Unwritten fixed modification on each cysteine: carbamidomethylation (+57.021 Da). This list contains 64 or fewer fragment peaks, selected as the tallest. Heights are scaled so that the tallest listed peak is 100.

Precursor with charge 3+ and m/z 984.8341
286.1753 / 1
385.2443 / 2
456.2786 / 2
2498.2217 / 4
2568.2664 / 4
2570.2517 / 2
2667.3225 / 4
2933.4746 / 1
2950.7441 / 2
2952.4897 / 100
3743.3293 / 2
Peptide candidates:
1. AK(+86.04)VAPEEVSEVIFGHVLTAGCGQNPTR (confidence 0.40)
Neutral mass: 2951.480 Da
Annotated peaks: {"b2": 286.18, "b3": 385.24, "b4": 456.28, "y24": 2568.27, "y25": 2667.32, "p": 2952.49}

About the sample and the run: The sample material stems from Mus musculus. Conditions of this sample: material: kidney. Peptides were produced with trypsin as the protease. For these measurements the instrument was timsTOF Pro. Where isotope peaks gave a fragment's charge, it was converted to its singly charged m/z.